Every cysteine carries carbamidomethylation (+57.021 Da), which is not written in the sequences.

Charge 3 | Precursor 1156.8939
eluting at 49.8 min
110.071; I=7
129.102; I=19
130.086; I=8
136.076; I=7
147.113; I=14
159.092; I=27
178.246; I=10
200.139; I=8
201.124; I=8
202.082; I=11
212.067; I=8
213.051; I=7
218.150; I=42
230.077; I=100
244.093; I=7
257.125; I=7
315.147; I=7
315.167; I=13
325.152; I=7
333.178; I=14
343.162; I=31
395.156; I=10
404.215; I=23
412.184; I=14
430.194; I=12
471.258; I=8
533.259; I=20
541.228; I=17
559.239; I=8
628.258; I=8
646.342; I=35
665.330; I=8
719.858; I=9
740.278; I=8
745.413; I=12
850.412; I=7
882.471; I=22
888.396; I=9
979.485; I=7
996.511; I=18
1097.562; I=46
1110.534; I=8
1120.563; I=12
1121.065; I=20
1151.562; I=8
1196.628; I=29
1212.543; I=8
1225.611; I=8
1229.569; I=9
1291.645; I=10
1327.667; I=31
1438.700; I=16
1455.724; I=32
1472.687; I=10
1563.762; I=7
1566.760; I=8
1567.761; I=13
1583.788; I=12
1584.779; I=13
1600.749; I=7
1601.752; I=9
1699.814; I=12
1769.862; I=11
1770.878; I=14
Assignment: DNLSESELNQVKDQVWQQMVTNHVLEADAK 0.99
Modifications: none; Molecular formula: C147H234N42O53S; Precursor error: -0.8 ppm; Bond coverage: 23 of 29; Order not fixed by the main ion series: D1-N2, S6-L8, N9-V11, K12-D13
Peak labels: 110.071 (imm(H)), 129.102 (y1-H2O), 130.086 (y1-NH3), 147.113 (y1), 159.092 (imm(W)), 200.139 (y2-H2O), 201.124 (y2-NH3), 202.082 (a2), 212.067 (b2-H2O), 213.051 (b2-NH3), 218.150 (y2), 230.077 (b2), 244.093 (internal DQ), 257.125 (internal QQ), 315.147 (internal WQ), 315.167 (a3), 325.152 (b3-H2O), 333.178 (y3), 343.162 (b3), 404.215 (y4), 412.184 (b4-H2O), 430.194 (b4), 471.258 (internal QVKD), 533.259 (y5), 541.228 (b5-H2O), 559.239 (b5), 628.258 (b6-H2O), 646.342 (y6), 719.858 (y13-NH3²⁺), 745.413 (y7), 850.412 (b15²⁺), 882.471 (y8), 888.396 (b8), 979.485 (y9-NH3), 996.511 (y9), 1097.562 (y10), 1120.563 (y19²⁺), 1121.065 (y19²⁺ 13C), 1196.628 (y11), 1212.543 (b11-NH3), 1225.611 (y21-NH3²⁺), 1229.569 (b11), 1327.667 (y12), 1438.700 (y13-NH3), 1455.724 (y13), 1472.687 (b13), 1563.762 (y27²⁺), 1566.760 (y14-NH3), 1567.761 (y14-NH3 13C), 1583.788 (y14), 1584.779 (y14 13C), 1600.749 (b14), 1601.752 (b14 13C), 1699.814 (b15), 1769.862 (y15), 1770.878 (y15 13C)

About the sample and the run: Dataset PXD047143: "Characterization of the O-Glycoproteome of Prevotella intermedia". The sample material stems from Prevotella intermedia ATCC 25611 = DSM 20706. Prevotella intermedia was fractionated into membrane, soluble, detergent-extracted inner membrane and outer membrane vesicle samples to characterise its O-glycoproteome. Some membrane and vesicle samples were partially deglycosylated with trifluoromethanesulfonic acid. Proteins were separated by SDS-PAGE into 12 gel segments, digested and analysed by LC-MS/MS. The sample: strain: ATCC 25611. Protease used: trypsin. The instrument was Orbitrap Fusion Lumos.